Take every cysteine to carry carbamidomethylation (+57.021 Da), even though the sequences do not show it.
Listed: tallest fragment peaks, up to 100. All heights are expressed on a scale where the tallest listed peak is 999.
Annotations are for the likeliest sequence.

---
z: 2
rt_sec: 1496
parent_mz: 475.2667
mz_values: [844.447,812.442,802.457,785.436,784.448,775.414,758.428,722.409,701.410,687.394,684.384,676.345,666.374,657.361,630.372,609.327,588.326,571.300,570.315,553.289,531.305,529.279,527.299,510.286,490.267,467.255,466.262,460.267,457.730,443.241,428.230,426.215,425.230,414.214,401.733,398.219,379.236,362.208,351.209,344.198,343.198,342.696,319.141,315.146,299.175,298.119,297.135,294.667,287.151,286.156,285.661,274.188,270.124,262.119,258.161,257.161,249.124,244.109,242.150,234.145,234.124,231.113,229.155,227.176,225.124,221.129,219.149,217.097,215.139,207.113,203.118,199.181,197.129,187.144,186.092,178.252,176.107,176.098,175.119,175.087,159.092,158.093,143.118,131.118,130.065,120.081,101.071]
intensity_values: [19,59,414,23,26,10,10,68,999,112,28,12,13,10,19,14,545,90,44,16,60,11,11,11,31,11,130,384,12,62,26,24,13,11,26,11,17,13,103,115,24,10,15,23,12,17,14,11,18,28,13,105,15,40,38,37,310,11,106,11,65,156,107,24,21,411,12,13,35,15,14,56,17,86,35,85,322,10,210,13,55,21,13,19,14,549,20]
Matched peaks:
y4	588.33
y4 2+	294.67
y5	701.41
y5 2+	351.21
y6	802.46
y6 2+	401.73
b2	249.12
b3	362.21
y3-H2O	414.21
y4-H2O	570.32
y4-NH3	571.30
y4-NH3 2+	286.16
y5-NH3	684.38
y5-NH3 2+	342.70
y6-H2O	784.45
y6-NH3	785.44
b2-H2O	231.11
b3-H2O	344.20
a2	221.13
precursor-H2O 2+	466.26
internal-TI-CO	187.14
internal-TI-H2O	197.13
internal-TI	215.14
imm F	120.08
Proposed peptide: FTIRYHI
Chance of being right: 0.50
Observed mass: 948.519 Da

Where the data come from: Taxon: Homo sapiens. Proteins were subjected to digestion with trypsin. Fragmentation was carried out by HCD, with Orbitrap Fusion Lumos as the instrument.